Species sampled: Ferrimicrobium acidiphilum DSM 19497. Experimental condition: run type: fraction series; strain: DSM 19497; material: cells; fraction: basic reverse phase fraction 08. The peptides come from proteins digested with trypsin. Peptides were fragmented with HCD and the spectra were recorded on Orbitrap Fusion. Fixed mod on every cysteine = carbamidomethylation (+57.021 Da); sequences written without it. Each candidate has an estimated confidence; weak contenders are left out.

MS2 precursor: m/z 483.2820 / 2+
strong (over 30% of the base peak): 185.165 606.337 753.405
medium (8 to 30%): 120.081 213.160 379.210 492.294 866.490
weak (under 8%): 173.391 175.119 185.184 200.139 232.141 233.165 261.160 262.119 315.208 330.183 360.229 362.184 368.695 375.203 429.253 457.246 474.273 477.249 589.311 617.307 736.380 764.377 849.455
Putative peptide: VLFNIFGR
ID confidence: 0.99
Molecular formula: C47H72N12O10 | Intensity explained: 95% | Protein's organism: Ferrimicrobium acidiphilum | Measured neutral mass: 964.549 Da
Labelled peaks: imm. F 120.08 | y1 175.12 | a2 185.17 | b2 213.16 | y2 232.14 | LF-28 internal 233.17 | LF internal 261.16 | FN internal 262.12 | b3 360.23 | y3-17 362.18 | y6-17^2+ 368.70 | LFN internal 375.20 | y3 379.21 | b4-17 457.25 | b4 474.27 | y4 492.29 | y5-17 589.31 | y5 606.34 | y6-17 736.38 | y6 753.41 | y7-17 849.46 | y7 866.49